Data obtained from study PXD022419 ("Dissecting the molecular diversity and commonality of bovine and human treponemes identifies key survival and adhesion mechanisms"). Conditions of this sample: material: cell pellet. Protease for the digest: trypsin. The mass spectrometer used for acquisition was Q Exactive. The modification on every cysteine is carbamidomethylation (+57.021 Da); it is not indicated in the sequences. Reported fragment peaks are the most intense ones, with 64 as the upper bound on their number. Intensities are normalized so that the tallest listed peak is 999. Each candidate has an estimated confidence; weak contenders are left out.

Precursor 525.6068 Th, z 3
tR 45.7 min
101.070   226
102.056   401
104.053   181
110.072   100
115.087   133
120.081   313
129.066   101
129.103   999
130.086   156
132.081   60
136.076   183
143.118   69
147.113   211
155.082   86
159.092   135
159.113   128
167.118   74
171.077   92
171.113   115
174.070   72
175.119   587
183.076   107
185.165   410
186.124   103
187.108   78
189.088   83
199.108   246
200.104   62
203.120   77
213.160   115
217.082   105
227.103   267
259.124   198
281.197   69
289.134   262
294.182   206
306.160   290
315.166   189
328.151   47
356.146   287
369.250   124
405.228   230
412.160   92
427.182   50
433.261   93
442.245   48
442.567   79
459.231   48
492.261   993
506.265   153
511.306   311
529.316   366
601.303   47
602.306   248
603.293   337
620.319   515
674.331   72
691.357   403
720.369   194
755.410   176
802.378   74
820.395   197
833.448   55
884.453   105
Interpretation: KLWTPEEAQSVMR
Chance of being right: 0.99
Elemental formula: C69H111N19O21S
Precursor error: +4.0 ppm
Cleavages seen: 8 of 12
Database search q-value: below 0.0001
Source protein: Kinase, PfkB family (FUT82_03075, A0A0B7GU92)
Protein positions: 172-184
Annotated peaks: 101.070 is immonium Q | 102.056 is immonium E | 104.053 is immonium M | 159.092 is immonium W | 159.113 is internal-SV-CO | 171.113 is internal-TP-CO | 175.119 is y1+ | 187.108 is internal-SV | 199.108 is internal-TP | 200.104 is internal-AQ | 203.120 is y3++ | 227.103 is internal-PE | 289.134 is y2-NH3+ | 306.160 is y2+ | 315.166 is internal-QSV | 328.151 is internal-TPE | 356.146 is internal-PEE | 405.228 is y3+ | 427.182 is internal-PEEA | 492.261 is y4+ | 511.306 is b4-H2O+ | 529.316 is b4+ | 602.306 is y5-H2O+ | 603.293 is y5-NH3+ | 620.319 is y5+ | 674.331 is y6-NH3+ | 691.357 is y6+ | 755.410 is b6+ | 820.395 is y7+ | 884.453 is b7+